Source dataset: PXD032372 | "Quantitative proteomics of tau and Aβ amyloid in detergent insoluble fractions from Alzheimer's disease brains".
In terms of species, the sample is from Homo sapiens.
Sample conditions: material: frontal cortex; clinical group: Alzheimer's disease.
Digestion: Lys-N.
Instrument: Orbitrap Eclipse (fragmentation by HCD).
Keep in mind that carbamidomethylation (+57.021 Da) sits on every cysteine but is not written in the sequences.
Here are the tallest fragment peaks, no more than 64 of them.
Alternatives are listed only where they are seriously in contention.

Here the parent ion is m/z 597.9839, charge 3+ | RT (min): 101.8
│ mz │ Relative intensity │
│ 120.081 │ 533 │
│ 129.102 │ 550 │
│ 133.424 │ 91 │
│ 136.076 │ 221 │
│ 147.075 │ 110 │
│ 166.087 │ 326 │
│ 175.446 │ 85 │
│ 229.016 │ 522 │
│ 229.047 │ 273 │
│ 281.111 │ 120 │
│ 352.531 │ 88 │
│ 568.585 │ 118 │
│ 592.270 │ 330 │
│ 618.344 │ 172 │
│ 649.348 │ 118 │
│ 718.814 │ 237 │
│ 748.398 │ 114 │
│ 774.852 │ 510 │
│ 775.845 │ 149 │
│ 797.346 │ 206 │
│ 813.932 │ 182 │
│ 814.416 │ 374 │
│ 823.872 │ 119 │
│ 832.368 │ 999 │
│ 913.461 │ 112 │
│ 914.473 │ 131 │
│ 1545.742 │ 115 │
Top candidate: KMLLYTEVTRYLDF
Conf.: probable, 90%
Close rivals: none
Chemical formula: C84H130N18O23S
Precursor error: +1.2 ppm
Matched intensity: 30%
Backbone bonds with an ion: 5 of 13
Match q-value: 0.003
Neutral mass: 1790.930 Da
Order not fixed by the main ion series: K1-E7, T9-R10, Y11-L12
Peak assignments: 120.08 is imm. F; 136.08 is imm. Y; 166.09 is y1; 281.11 is y2; 618.34 is b10(2+); 813.93 is b13(2+); 814.42 is y6; 913.46 is y7